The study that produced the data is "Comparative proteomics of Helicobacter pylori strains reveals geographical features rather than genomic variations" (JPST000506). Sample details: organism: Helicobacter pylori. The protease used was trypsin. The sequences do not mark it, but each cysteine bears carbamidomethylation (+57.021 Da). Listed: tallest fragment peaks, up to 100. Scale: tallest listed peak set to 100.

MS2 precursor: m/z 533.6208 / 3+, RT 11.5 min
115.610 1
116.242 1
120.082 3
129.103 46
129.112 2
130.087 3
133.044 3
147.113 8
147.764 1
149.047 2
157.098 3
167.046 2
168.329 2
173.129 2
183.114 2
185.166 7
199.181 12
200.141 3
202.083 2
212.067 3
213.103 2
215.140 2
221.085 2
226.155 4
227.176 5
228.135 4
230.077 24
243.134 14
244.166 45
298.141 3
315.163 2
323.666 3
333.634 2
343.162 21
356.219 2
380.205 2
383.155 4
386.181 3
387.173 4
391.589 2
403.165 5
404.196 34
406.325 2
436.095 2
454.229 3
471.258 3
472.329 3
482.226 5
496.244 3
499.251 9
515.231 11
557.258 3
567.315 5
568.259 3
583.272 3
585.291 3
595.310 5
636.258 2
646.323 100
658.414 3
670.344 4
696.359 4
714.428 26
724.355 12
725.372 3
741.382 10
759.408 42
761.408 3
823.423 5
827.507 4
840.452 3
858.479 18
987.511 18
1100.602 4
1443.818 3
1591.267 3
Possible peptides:
* GVDNLLEVLLECPK, probability 99%
Modifications: only the fixed ones
Error: +1.3 ppm
Explained intensity: 79%
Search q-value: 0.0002
Source protein: 4-hydroxy-tetrahydrodipicolinate reductase (dapB, A0A1A9H8Q8)
Residues the ladder does not order: G1-V2, D3-L5, L10-E11
Identified fragments: 646.323: y5, 129.103: a2, 244.166: y2, 759.408: y6, 404.196: y3, 230.077: internal-DN, 343.162: internal-DNL, 858.479: y7, 987.511: y8, 243.134: internal-LE, 724.355: b7-17, 199.181: internal-LL-28, 515.231: y4-18, 741.382: b7, 499.251: b5, 147.113: y1, 823.423: b8-17, 227.176: internal-LL, 595.310: b6-17, 482.226: b5-17, 403.165: internal-LEC, 226.155: y2-18, 228.135: internal-NL, 1100.602: y9, 387.173: y3-17, 840.452: b8, 471.258: a5, 323.666: y5^2+, 157.098: b2, 133.044: imm C(cam), 200.141: internal-NL-28, 130.087: y1-17, 215.140: internal-LE-28, 202.083: internal-DN-28, 356.219: internal-LLE, 380.205: y6^2+